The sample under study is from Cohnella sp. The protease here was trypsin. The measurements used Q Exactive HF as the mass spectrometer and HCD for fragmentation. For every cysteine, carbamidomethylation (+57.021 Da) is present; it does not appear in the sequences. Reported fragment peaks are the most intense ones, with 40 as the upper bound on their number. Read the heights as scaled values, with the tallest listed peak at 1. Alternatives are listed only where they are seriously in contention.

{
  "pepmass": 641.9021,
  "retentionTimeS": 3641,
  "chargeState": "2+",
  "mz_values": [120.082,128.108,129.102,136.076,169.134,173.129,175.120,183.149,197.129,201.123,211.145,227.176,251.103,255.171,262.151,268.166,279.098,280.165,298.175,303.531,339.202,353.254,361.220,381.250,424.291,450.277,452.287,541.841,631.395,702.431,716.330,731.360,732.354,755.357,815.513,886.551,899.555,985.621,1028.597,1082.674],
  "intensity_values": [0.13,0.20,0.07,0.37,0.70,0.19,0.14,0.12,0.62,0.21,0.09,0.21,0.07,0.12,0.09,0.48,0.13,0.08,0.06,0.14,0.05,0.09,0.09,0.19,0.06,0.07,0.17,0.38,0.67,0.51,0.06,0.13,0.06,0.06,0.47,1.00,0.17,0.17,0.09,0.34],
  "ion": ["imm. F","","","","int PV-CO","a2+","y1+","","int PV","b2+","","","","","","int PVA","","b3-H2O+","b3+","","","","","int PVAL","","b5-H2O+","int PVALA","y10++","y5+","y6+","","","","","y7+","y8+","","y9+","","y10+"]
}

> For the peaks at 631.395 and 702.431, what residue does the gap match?
A residue mass of 71.037, that of alanine (A), matches the observed gap of 71.036.

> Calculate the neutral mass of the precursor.
Mass (neutral) 1281.790 Da, computed as (m/z − 1.00728) × 2.

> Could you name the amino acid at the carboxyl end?
Arginine, i.e. R.

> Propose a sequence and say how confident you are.
1. VTPVALAPFVLR | very strong

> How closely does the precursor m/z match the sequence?
With a calculated m/z of 641.8977, the error comes to +6.8 ppm.

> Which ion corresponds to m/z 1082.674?
The peak at m/z 1082.674 is the ion y10+, which here means the last 10 residues (PVALAPFVLR), charge 1+.

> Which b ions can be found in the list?
b2 and b3.